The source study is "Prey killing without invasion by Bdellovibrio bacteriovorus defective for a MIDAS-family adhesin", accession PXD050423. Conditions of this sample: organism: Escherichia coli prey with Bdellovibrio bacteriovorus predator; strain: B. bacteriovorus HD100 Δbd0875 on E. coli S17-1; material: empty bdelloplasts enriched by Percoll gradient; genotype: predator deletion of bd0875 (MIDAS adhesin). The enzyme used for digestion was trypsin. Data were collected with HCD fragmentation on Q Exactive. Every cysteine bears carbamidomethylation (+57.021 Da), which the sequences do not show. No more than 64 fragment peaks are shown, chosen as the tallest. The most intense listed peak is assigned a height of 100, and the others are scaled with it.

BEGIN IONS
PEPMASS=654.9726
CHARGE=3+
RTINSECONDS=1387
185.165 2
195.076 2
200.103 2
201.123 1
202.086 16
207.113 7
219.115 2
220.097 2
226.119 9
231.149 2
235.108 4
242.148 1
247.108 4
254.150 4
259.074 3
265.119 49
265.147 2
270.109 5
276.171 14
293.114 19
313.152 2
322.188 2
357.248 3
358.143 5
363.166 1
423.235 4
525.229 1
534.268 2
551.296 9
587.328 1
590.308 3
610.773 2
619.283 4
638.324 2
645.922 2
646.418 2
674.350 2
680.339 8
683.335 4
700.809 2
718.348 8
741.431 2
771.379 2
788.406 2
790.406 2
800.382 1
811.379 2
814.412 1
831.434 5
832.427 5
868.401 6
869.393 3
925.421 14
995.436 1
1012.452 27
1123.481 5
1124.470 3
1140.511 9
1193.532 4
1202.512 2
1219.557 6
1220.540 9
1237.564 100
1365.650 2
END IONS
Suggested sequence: YEASFKPQSGGMEQTFR
How sure: very high, 99%
Formula: C86H127N23O28S
Calculated mass: 1961.8942 Da
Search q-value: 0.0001
Precursor neutral mass: 1961.896 Da
Stretches of unproven order: Y1-E2, S4-F5, F16-R17
Fragment assignments: 322.19 [y2]; 423.24 [y3]; 551.30 [y4]; 680.34 [y5]; 811.38 [y6]; 868.40 [y7]; 925.42 [y8]; 1012.45 [y9]; 1140.51 [y10]; 1237.56 [y11]; 619.28 [y11^2]; 1365.65 [y12]; 683.34 [y12^2]; 800.38 [y14^2]; 293.11 [b2]; 534.27 [y4-NH3]; 995.44 [y9-NH3]; 1123.48 [y10-NH3]; 1219.56 [y11-H2O]; 1220.54 [y11-NH3]; 610.77 [y11-NH3^2]; 265.12 [a2]; 207.11 [SF-CO internal]; 226.12 [PQ internal]; 235.11 [SF internal]; 276.17 [FK internal]; 313.15 [PQS internal]